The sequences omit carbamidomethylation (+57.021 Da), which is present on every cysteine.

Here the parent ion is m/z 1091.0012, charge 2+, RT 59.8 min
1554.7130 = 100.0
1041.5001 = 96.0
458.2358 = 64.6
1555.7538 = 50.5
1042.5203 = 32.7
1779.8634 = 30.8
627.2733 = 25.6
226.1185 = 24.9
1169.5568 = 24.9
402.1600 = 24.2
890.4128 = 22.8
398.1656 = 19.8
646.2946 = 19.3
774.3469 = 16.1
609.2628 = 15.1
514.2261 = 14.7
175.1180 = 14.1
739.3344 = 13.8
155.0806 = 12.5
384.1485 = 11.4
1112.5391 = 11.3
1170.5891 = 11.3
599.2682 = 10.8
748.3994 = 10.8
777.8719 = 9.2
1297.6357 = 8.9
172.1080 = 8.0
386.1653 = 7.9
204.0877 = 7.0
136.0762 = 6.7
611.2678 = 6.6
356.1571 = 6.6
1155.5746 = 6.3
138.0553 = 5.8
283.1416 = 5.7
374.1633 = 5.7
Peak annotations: y1 (175.1180) | y4 (458.2358) | y6 (646.2946) | y7 (774.3469) | y10 (1041.5001) | y11 (1112.5391) | y12 (1169.5568) | y13 (1297.6357) | y16 (1554.7130) | y16^2 (777.8719) | y19 (1779.8634) | y19^2 (890.4128) | b5 (402.1600) | b8 (627.2733) | b5-18 (384.1485) | b8-18 (609.2628) | a5 (374.1633) | PG internal (155.0806) | GAP internal (226.1185) | P(ox)GSQ internal (386.1653) | P(ox)GSQGA internal (514.2261)
Peptide candidates:
* GDTGAPGAP(ox)GSQGAPGLQGMPGER 90%
Mods: oxidation on P9
Formula: C88H141N29O34S
Precursor error: -1.7 ppm
Source protein: Collagen alpha-1(I) chain (Col1a1, P02454)
Measured neutral mass: 2179.988 Da

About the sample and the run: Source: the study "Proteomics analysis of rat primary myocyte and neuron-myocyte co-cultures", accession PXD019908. The biological material was derived from Rattus norvegicus. Protease: trypsin. Instrument for these spectra: Q Exactive.